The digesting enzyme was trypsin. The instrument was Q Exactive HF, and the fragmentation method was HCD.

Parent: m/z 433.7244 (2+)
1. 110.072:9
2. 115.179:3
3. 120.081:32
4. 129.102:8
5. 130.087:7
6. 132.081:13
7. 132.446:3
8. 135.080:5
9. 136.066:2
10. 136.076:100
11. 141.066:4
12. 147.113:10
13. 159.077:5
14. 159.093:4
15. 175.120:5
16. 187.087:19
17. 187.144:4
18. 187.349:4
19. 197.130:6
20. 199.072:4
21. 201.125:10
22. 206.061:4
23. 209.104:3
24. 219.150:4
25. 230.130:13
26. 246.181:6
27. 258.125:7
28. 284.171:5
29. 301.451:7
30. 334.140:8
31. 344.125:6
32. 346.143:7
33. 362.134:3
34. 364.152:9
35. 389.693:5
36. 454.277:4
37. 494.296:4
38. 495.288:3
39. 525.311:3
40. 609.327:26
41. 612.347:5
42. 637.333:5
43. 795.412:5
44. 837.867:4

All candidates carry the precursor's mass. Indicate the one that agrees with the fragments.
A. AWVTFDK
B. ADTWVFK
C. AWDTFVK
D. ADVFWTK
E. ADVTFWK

Candidate C. Count the b and y ions that match: 4 for A, 2 for B, 6 for C, 2 for D and 2 for E.

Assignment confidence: 99%
Peak assignments: y1 at 147.113; y2 at 246.181; y4 at 494.296; y5 at 609.327; y6 at 795.412; b2 at 258.125; y1-H2O at 129.102; y1-NH3 at 130.087; y6-NH3²⁺ at 389.693; a2 at 230.130; int. DTF-H2O at 346.143; int. DTF at 364.152; immonium F at 120.081; immonium W at 159.093